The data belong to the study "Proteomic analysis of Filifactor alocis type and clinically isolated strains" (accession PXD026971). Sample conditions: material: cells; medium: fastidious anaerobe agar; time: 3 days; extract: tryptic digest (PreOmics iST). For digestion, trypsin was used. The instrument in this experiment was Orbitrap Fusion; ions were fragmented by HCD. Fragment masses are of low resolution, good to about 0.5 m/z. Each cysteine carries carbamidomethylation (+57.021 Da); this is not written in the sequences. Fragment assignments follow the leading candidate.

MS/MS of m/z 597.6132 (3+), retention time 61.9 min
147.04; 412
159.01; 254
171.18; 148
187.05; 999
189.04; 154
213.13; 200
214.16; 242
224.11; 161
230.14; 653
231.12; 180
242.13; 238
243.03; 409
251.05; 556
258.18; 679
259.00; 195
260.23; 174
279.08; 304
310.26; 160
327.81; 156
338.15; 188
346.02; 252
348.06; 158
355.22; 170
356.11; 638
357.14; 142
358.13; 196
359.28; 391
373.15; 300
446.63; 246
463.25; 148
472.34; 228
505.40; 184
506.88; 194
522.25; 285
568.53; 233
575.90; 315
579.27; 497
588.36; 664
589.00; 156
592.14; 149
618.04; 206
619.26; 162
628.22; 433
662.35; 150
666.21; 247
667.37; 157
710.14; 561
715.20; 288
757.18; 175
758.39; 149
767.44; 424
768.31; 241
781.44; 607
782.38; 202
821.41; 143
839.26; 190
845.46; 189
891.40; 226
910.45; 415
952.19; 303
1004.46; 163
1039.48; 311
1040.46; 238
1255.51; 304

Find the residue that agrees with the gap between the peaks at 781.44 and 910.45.
Between the peaks lies a gap of 129.01, matching glutamate (E), for which the residue mass is 129.04.

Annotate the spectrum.
147.04 is y1 +K, 359.28 is y3 +VI, 472.34 is y4 +I, 781.44 is y7 +DGH, 910.45 is y8 +E, 1039.48 is y9 +E, 1255.51 is y11 +SE, 628.22 is y11^2, 710.14 is y12^2 +Y, 767.44 is y13^2 +D, 258.18 is b2 +AW, 373.15 is b3 +D, 242.13 is y2-H2O, 230.14 is a2, 159.01 is imm W, 782.38 is y7 M+1, 1040.46 is y9 M+1

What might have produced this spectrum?
AWDYSEEEDGHIVIK, very strong, 99%